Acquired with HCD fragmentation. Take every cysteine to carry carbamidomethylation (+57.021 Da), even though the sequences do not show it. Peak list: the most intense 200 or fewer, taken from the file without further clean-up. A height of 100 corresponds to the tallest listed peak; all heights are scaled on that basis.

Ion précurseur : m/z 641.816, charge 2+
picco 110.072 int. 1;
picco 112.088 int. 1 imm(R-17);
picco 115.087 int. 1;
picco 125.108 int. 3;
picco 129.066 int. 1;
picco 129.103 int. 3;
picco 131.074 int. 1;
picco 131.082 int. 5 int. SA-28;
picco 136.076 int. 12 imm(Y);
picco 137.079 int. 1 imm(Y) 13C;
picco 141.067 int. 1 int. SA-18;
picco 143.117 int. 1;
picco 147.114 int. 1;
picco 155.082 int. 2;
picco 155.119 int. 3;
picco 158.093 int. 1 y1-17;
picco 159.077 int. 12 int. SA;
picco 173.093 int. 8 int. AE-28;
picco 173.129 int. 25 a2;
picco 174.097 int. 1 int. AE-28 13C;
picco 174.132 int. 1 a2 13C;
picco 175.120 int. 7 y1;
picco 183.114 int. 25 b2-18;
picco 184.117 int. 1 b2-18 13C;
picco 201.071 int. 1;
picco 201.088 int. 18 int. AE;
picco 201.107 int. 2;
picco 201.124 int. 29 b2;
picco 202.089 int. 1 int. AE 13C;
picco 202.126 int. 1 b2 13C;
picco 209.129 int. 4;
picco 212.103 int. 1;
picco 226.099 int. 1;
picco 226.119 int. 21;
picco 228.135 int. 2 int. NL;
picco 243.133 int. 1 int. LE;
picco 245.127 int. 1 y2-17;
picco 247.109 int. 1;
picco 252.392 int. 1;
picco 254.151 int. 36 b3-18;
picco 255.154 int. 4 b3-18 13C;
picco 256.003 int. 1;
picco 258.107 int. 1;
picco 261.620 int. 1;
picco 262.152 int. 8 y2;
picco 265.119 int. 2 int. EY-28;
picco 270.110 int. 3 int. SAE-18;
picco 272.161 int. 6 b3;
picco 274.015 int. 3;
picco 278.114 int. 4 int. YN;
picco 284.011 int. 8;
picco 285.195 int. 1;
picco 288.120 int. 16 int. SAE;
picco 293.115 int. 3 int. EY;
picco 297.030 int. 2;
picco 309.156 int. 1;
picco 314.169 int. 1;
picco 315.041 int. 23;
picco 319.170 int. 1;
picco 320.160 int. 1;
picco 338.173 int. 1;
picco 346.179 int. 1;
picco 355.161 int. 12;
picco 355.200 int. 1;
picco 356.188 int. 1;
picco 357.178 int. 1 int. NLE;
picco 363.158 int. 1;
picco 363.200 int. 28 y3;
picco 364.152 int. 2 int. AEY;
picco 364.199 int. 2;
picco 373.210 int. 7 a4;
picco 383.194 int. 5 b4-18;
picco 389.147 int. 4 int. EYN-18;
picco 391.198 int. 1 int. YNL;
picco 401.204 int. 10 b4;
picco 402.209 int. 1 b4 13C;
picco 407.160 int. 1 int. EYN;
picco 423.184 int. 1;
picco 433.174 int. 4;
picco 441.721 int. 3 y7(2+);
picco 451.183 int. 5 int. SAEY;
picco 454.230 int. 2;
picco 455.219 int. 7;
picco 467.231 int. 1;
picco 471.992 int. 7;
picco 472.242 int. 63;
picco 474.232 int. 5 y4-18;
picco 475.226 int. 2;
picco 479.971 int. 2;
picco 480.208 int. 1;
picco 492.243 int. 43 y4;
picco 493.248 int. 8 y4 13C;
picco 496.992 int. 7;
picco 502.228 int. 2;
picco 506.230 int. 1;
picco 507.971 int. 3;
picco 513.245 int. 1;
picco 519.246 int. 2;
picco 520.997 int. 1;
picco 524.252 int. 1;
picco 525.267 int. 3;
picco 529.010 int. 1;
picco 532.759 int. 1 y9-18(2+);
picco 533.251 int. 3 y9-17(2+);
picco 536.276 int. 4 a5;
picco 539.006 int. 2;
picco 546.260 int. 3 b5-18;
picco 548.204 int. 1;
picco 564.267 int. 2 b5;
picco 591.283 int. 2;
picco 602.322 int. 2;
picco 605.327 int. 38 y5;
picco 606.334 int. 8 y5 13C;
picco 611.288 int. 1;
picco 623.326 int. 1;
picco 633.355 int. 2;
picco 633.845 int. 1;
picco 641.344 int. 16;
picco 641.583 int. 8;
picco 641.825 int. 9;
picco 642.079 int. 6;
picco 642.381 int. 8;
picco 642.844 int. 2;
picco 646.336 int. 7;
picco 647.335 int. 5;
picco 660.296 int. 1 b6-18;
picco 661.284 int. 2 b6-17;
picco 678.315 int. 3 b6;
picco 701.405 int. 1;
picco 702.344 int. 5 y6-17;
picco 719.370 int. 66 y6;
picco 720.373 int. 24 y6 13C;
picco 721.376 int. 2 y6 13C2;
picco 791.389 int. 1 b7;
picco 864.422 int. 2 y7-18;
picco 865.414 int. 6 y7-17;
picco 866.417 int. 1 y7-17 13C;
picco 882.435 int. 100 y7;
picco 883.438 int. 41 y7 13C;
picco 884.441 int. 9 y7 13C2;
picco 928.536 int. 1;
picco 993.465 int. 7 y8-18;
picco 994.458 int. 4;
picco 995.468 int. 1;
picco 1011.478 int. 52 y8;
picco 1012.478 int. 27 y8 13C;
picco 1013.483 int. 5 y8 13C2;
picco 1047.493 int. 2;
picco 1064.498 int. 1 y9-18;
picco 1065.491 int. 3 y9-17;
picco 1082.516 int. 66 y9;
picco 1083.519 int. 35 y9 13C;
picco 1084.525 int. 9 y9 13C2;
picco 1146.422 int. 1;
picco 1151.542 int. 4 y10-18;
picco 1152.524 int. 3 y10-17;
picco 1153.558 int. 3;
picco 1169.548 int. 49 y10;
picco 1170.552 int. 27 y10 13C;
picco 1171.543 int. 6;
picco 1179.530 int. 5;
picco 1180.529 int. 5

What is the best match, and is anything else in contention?
LSAEYNLETSR
Posterior probability: 99%

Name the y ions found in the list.
y1, y2, y3, y4, y5, y6, y7, y8, y9 and y10.